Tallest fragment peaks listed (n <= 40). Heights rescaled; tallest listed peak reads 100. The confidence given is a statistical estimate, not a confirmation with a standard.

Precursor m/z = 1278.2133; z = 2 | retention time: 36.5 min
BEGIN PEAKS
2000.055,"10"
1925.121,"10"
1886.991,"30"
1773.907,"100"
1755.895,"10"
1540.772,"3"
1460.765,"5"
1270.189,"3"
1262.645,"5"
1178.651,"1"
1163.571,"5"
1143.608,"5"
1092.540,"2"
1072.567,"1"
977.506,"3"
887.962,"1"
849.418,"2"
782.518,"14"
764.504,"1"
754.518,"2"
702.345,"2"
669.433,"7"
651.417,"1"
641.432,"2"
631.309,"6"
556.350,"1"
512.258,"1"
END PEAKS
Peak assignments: 556.350 (b6), 631.309 (y6), 651.417 (b7-H2O), 669.433 (b7), 702.345 (y7), 754.518 (a8), 764.504 (b8-H2O), 782.518 (b8), 849.418 (y8), 977.506 (y9), 1092.540 (y10), 1163.571 (y11), 1178.651 (y23++), 1262.645 (y12), 1460.765 (y14), 1755.895 (y17-H2O), 1773.907 (y17), 1886.991 (y18), 1925.121 (b19), 2000.055 (y19)
First choice: AKGVSLLLPTDVVVADKFAPDANSK
Assignment confidence: 99%
Elemental formula: C115H191N29O36
Source protein: Phosphoglycerate kinase 1, chloroplastic (PGK1, Q9LD57)
Residues: 335-359
Protein's organism: Arabidopsis thaliana
Measured neutral mass: 2554.412 Da
Order not fixed by the main ion series: A1-K2, G3-L6, P9-D11, P20-K25

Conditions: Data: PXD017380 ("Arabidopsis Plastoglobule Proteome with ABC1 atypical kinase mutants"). The sample was obtained from Arabidopsis thaliana. The sample: strain: Col-0; time: 2.5 weeks growth; medium: soil, 16 hour photoperiod. The peptides result from digestion with trypsin. Recorded on Q Exactive.